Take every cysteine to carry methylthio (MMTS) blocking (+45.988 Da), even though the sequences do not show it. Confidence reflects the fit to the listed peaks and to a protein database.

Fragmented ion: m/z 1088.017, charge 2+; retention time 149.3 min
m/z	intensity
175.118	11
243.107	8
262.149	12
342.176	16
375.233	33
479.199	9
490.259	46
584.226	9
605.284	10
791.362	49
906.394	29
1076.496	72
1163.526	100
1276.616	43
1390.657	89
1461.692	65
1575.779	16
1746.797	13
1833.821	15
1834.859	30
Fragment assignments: 175.118 y1, 243.107 int. NQ, 262.149 y2, 342.176 b3, 375.233 y3, 490.259 y4, 584.226 b6-NH3, 605.284 y5, 791.362 y6, 906.394 y7, 1076.496 y9, 1163.526 y10, 1276.616 y11, 1390.657 y12, 1461.692 y13, 1746.797 y16
Likeliest peptide: VNQSGDLANLSGLDWDDLSR (0.99)
Modified residues: none
Cleavages seen: 14 of 19
Source protein: Prolyl 3,4-dihydroxylase TPA1 (TPA1, P40032)
Position in protein: 90-109
Species: Saccharomyces cerevisiae
Observed mass: 2174.019 Da

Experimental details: Material from Saccharomyces cerevisiae was analysed. Sample details: material: whole cell lysate, affinity pulldown eluate; medium: YPD; time: mid-exponential phase. Protease used: trypsin. Measurements were performed with Q Exactive as the instrument.